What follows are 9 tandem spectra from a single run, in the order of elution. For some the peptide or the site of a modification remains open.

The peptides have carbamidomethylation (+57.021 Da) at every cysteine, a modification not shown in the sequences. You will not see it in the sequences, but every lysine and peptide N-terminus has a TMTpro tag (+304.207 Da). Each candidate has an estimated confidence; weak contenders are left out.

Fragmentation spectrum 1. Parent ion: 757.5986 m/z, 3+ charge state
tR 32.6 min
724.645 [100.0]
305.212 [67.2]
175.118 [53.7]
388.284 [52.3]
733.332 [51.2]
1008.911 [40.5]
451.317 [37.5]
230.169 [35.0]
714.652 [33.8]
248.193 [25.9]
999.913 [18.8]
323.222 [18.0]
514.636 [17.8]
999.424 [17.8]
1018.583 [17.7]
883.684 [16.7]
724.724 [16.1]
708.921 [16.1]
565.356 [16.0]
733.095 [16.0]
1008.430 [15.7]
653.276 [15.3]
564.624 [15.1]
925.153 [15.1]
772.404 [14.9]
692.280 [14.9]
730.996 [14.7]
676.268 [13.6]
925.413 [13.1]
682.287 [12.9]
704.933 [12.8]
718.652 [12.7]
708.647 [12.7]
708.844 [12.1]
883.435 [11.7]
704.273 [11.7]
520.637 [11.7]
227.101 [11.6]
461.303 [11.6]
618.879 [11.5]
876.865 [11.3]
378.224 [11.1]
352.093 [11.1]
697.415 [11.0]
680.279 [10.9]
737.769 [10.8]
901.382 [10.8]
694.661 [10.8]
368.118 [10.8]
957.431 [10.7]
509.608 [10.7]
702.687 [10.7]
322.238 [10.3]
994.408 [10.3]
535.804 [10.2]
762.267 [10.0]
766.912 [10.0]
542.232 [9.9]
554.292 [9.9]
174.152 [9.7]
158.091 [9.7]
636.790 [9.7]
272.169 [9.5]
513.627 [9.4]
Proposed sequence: no confident match

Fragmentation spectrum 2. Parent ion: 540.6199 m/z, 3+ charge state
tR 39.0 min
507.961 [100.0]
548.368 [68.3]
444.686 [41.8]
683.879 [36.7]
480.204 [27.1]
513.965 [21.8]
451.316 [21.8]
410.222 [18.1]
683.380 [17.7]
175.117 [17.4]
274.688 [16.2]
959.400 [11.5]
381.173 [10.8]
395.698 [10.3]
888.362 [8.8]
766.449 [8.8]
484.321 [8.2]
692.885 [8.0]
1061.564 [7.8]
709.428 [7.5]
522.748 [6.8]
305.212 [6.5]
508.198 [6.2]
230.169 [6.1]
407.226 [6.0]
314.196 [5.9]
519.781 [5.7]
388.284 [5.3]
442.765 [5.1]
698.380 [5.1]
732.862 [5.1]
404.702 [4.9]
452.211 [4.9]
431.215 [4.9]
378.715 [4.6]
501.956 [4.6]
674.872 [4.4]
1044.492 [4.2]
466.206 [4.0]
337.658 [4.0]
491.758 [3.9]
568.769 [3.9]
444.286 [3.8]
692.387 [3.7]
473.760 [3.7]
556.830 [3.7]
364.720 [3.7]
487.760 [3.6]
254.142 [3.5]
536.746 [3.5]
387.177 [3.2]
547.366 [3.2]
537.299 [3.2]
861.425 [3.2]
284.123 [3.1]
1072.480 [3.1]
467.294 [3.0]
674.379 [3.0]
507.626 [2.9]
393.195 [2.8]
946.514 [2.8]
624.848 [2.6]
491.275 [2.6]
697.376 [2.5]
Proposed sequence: RPS(ph)EGPQPLVR - 85%
Molecular formula: C61[13C]7H116N19[15N]2O22P
Cleavages seen: 4 of 10
Order taken from the database: R1-E4, P6-Q7, P8-V10
Interpreted peaks: 175.12 [y1], 284.12 [internal EGP], 305.21 [cleaved tag], 314.20 [b3-H3PO4^2+], 378.72 [b4-H3PO4^2+], 407.23 [b5-H3PO4^2+], 467.29 [y4-NH3], 484.32 [y4], 507.96 [parent-H3PO4^3+], 519.78 [b7-H3PO4^2+], 568.77 [b7^2+], 624.85 [b9-H3PO4^2+], 674.38 [b10-H3PO4^2+], 709.43 [y6], 766.45 [y7], 1061.56 [y10-H3PO4]

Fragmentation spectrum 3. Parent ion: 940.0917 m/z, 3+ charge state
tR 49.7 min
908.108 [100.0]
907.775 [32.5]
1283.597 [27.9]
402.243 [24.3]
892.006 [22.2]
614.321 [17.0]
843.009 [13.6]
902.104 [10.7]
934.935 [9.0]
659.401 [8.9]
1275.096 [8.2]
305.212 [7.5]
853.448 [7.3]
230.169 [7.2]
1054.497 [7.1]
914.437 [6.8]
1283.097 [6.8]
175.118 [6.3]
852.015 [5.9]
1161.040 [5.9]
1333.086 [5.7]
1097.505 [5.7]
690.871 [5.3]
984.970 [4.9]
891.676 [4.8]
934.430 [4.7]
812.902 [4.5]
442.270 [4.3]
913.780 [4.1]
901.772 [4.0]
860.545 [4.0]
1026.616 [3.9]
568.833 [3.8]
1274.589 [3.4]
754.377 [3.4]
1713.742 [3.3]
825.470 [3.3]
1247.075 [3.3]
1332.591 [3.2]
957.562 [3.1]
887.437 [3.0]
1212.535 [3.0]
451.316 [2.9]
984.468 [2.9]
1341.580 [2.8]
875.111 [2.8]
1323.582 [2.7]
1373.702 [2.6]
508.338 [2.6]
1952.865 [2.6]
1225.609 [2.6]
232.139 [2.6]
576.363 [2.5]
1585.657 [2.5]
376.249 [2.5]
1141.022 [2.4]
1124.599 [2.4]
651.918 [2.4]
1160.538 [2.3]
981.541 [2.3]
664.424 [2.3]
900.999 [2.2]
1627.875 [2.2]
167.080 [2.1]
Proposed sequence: none found

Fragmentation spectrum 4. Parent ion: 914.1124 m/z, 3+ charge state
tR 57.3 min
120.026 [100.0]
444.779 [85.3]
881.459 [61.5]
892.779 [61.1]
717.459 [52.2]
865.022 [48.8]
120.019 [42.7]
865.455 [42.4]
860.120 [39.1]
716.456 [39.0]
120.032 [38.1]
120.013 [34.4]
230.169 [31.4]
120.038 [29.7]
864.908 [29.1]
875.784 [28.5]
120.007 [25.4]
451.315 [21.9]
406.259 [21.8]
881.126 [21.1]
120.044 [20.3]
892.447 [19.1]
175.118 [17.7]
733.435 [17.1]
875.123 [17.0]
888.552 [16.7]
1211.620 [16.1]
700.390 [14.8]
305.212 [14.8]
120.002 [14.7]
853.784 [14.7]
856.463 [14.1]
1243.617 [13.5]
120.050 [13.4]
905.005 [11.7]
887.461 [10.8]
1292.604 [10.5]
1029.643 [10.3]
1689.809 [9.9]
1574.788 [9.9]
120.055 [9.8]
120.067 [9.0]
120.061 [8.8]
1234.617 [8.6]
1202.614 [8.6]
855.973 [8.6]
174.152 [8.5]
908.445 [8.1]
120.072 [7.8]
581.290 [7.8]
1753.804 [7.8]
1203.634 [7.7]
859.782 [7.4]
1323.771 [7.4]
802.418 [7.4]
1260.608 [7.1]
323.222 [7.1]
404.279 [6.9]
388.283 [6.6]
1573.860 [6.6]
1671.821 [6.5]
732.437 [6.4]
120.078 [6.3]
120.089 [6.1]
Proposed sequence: no confident match

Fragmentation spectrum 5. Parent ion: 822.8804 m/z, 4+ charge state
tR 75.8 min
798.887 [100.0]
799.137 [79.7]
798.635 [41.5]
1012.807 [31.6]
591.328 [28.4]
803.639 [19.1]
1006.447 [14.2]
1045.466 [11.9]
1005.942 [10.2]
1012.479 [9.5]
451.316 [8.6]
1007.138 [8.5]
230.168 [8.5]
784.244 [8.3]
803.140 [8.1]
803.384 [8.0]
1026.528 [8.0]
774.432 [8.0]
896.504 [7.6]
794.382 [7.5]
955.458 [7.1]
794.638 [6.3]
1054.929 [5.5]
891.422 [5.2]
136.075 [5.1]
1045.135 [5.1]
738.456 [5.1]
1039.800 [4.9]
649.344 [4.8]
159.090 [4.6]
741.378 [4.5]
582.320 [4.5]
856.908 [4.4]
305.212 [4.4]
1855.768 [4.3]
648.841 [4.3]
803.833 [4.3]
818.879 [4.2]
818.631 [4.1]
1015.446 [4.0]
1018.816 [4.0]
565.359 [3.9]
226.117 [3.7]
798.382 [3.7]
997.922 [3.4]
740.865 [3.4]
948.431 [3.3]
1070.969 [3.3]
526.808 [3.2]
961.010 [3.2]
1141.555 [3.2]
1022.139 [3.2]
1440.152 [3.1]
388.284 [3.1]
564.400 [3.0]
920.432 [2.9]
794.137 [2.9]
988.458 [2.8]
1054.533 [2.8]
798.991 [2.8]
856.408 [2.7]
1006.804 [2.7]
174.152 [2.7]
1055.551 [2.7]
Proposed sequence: unknown

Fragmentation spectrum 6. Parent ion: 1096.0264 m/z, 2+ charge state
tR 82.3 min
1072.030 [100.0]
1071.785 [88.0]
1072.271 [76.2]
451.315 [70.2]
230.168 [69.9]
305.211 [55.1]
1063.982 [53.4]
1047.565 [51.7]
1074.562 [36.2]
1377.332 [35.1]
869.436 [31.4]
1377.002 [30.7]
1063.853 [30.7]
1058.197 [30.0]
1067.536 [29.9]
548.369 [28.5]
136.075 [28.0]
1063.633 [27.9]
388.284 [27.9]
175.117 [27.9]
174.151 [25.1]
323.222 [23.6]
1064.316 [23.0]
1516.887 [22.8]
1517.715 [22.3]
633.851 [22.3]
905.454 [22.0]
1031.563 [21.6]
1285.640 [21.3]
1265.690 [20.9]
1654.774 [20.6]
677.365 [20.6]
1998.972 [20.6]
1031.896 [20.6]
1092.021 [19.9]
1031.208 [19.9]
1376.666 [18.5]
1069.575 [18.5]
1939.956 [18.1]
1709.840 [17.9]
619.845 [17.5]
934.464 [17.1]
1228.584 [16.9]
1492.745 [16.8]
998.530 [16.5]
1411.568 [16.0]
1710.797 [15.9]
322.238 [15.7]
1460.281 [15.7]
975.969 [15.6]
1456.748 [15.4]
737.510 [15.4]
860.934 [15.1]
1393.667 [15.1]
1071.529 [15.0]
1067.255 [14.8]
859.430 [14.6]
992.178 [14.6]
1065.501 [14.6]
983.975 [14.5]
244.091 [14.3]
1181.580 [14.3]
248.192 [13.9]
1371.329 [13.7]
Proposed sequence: KS(ph)S(ph)LFWHTFNR - 15%; SEGGRNS(ph)RVTPAAANYR picked at isotope +1 - 10%
Interpreted peaks (top candidate): 175.12 [y1], 305.21 [cleaved tag], 737.51 [b1], 869.44 [b8-H2O^2+], 1071.53 [b3], 1517.72 [b6], 1654.77 [b7], 1998.97 [b10-H2O]

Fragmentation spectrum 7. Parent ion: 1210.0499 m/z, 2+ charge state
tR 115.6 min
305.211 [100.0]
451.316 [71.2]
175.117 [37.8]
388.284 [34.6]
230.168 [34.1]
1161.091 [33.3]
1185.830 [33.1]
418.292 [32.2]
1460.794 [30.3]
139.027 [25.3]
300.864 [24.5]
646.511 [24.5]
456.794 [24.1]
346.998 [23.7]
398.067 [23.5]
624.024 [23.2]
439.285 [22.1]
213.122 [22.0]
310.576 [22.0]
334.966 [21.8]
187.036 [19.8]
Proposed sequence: none found

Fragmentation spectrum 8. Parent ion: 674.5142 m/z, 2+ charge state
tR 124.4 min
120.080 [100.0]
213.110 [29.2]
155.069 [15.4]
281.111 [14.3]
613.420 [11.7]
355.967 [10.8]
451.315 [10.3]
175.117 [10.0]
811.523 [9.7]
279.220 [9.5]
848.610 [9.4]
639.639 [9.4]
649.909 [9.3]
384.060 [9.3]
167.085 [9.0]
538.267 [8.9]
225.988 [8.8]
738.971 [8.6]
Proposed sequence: no confident match

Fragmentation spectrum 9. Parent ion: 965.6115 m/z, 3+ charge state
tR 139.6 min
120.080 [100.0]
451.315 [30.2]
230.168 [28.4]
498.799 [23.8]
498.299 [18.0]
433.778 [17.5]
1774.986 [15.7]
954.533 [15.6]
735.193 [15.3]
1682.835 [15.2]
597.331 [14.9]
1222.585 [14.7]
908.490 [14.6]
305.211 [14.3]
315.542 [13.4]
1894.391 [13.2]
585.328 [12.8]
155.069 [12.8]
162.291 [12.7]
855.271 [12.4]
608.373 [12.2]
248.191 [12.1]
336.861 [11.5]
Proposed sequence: KEEKKPPPPVPK - 25%
Interpreted peaks: 433.78 [b2^2+], 451.32 [y1], 498.30 [b3^2+]

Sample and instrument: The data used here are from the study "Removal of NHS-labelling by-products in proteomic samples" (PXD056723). Organisms in this study: Homo sapiens and Bos taurus. Tryptic digests labelled with TMTpro, quenched/treated with Tris, hydroxylamine or methylamine (or methanol, ammonium hydroxide for protein mix, 3 h); channels pooled and phosphopeptides enriched with magnetic Zr IMAC beads; LC-MS/MS on Orbitrap Ascend. The sample: strain: Expi293; material: cell line tryptic peptides; treatment: pooled quench conditions; extract: phosphopeptide enriched (Zr IMAC); pooled channels: Tris, hydroxylamine, methylamine quench. Proteolysis was carried out with trypsin. Mass spectrometer Orbitrap Ascend, fragmentation HCD.